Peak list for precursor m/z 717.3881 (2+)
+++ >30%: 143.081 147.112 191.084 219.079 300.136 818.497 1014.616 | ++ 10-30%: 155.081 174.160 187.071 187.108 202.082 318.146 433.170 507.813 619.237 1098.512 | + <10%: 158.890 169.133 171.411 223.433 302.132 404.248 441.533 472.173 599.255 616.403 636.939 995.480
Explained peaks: {"147.112": "y1", "404.248": "y4", "616.403": "y6", "818.497": "y8", "1014.616": "y10", "507.813": "y10^2", "219.079": "b2", "191.084": "a2", "187.108": "int. VS", "202.082": "int. SN"}
Match: SMSNPVTTLVSVAK
ID confidence: probable
Modified residues: none | From protein: Protein transport protein sec16 (sec-16a.2, H2KZQ8) | Measured neutral mass: 1432.762 Da | Residues whose order the peaks leave open: S1-M2, S3-N4, P5-V6, L9-V10, S11-A13

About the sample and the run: The specimen is from Caenorhabditis elegans. Sample details: material: whole worm lysate, RNA bait pulldown; time: gravid adult; medium: NGM plates with E. coli HB101. The peptides come from proteins digested with trypsin. MS/MS acquired on Q Exactive. Fragment peaks have been charge-reduced to 1+ wherever their charge could be determined.